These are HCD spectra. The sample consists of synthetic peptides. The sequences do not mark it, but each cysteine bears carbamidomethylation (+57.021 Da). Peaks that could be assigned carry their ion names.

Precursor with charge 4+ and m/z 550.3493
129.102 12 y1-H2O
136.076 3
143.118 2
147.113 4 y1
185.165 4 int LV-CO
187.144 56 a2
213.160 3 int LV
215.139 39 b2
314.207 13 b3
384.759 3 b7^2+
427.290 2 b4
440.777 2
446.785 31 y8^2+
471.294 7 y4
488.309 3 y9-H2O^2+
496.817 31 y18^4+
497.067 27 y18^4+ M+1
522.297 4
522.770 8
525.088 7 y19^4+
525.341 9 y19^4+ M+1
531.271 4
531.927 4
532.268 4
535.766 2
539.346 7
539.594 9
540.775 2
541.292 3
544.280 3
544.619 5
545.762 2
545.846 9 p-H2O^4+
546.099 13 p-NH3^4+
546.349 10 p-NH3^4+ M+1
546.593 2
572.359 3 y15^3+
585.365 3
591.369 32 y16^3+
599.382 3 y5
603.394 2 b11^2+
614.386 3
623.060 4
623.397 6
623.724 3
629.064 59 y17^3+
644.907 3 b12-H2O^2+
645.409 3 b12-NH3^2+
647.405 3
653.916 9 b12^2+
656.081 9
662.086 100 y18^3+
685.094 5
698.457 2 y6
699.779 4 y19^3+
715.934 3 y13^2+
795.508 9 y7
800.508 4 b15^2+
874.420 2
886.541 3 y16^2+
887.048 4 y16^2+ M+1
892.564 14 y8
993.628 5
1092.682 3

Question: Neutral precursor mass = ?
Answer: In daltons, 2197.368, from (m/z − 1.00728) × 4.

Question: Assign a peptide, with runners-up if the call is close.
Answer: TLVLGKRPVLQTPPVKPNLK
Conf.: 99%
Other contenders: none in contention